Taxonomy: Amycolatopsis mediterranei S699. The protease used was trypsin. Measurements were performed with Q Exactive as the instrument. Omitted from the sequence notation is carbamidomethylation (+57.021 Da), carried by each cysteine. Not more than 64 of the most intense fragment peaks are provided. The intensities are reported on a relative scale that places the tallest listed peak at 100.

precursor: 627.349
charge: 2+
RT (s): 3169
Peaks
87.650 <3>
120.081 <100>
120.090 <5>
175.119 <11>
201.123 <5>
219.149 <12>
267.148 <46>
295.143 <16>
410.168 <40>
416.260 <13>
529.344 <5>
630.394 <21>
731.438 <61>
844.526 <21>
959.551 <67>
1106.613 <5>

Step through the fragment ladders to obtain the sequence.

Converting the precursor at m/z 627.349 (2+) to neutral mass gives 1252.683 Da.

Beginning at water plus a proton (19.018), read the y ions from the C-terminus:
y1 175.119: +156.101 = R
y(n) 416.260: +241.141 = a gap that could be L/I + Q
y(n) 529.344: +113.084 = L/I
y(n) 630.394: +101.050 = T
y(n) 731.438: +101.044 = T
y(n) 844.526: +113.088 = L/I
y(n) 959.551: +115.025 = D
y(n) 1106.613: +147.062 = F
Last y ion to MH+: 147.08 = F

b ions, from the N-terminus, starting at a proton (1.007):
b2 295.143: +294.136 = perhaps F + F
b3 410.168: +115.025 = D

That gives FFDLTTL[241.141 Da]R; these steps do not settle the rest. Mass does not tell L from I, so L stands for either.

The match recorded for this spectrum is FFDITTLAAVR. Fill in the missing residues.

241.141: AAV, 241.143 by calculation
Whole peptide: calculated 1252.682 Da, measured 1252.683.

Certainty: 0.99
Annotated peaks:
120.081,imm(F)
175.119,y1
267.148,a2
295.143,b2
410.168,b3
416.260,y4
529.344,y5
630.394,y6
731.438,y7
844.526,y8
959.551,y9
1106.613,y10